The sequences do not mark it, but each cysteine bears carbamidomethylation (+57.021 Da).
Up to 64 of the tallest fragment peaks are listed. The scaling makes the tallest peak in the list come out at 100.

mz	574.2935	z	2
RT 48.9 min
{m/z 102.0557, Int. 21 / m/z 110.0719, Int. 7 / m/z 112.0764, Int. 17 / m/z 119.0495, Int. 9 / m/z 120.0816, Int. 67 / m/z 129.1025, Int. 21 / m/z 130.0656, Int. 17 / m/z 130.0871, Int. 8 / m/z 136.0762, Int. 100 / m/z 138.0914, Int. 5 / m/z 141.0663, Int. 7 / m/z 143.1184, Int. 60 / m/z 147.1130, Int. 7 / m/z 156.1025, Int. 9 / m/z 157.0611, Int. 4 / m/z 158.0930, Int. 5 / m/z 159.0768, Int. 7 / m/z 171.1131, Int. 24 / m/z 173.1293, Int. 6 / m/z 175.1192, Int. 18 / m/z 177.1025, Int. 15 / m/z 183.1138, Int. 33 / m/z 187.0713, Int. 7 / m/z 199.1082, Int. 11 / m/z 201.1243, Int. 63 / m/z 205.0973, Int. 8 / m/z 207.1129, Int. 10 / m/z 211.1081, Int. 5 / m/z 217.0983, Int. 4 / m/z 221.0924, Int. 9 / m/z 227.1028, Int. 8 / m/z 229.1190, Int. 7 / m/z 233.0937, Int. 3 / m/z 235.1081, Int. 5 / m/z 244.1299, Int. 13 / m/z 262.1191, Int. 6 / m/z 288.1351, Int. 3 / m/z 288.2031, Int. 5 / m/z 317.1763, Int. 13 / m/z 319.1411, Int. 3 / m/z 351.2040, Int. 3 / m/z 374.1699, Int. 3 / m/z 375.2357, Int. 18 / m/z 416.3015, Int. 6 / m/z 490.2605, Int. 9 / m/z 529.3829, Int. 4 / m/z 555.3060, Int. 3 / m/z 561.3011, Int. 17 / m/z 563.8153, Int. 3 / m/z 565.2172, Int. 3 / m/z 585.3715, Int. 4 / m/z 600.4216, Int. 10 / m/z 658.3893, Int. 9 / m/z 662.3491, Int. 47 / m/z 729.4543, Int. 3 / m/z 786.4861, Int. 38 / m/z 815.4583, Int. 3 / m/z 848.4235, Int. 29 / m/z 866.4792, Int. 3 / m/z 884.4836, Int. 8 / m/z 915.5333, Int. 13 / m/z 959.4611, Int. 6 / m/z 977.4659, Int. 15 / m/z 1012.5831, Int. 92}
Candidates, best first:
1) GIEWTADSLR, 99%
Mass error: +4.8 ppm
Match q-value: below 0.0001
Protein match: Acyl-ACP thioesterase (HMPREF9195_02288, A0AA87NPV3)
Location: 122-131
Precursor neutral mass: 1146.572 Da
Ions assigned: E immonium (102.06) | a2 (143.12) | y1-NH3 (158.09) | b2 (171.11) | y1 (175.12) | y2 (288.20) | y3 (375.24) | y4 (490.26) | y5 (561.30) | y6 (662.35) | y7 (848.42) | y8-H2O (959.46) | y8 (977.47)

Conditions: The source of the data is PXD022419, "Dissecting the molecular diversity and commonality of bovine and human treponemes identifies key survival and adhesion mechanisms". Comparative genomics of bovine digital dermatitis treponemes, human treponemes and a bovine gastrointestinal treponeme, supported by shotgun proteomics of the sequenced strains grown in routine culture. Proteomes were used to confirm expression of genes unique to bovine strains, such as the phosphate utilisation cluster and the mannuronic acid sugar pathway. Sample details: material: cell pellet. Digest: trypsin. Instrument = Q Exactive.